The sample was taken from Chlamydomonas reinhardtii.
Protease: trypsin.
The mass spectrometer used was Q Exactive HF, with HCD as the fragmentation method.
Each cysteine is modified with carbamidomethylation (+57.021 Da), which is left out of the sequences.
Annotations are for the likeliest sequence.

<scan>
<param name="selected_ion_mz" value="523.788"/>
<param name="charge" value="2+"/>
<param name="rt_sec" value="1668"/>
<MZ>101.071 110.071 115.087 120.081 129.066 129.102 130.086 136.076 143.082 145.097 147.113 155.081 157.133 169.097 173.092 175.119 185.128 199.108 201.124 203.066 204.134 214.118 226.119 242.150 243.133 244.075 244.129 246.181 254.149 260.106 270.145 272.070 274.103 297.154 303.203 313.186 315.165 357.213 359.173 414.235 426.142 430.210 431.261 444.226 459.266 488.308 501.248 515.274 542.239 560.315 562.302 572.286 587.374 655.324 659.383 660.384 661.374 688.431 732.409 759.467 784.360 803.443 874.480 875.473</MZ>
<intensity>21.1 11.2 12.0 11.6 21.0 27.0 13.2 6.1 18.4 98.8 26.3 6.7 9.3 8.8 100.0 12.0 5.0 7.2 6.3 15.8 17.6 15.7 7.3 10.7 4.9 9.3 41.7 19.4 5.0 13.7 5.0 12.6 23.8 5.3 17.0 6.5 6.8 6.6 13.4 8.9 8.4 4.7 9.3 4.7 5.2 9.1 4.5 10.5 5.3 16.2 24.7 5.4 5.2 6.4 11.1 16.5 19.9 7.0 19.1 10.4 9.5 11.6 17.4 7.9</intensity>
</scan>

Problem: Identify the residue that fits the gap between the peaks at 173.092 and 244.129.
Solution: The two peaks differ by 71.037; this matches alanine (A), residue mass 71.037.

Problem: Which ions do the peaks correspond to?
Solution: 147.113 = y1 +K, 204.134 = y2 +G, 303.203 = y3 +V, 431.261 = y4 +Q, 562.302 = y5 +M, 661.374 = y6 +V, 732.409 = y7 +A, 803.443 = y8 +A, 874.480 = y9 +A, 173.092 = b2 +TA, 244.129 = b3 +A, 315.165 = b4 +A, 129.102 = y1-H2O, 130.086 = y1-NH3, 414.235 = y4-NH3, 155.081 = b2-H2O, 226.119 = b3-H2O, 297.154 = b4-H2O, 145.097 = a2, 515.274 = parent-NH3++, 115.087 = internal AA-CO, 143.082 = internal AA, 214.118 = internal AAA, 242.150 = internal AAV, 260.106 = internal MQ, 313.186 = internal AAAV, 359.173 = internal VMQ, 430.210 = internal AVMQ, 101.071 = imm Q

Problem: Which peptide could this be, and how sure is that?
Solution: TAAAAVMQVGK
Match probability: 99%
Could also be: none in contention

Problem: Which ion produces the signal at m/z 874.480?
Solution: Ion: y9. m/z: 874.480. Corresponds to the last 9 residues (AAAVMQVGK), charge 1+.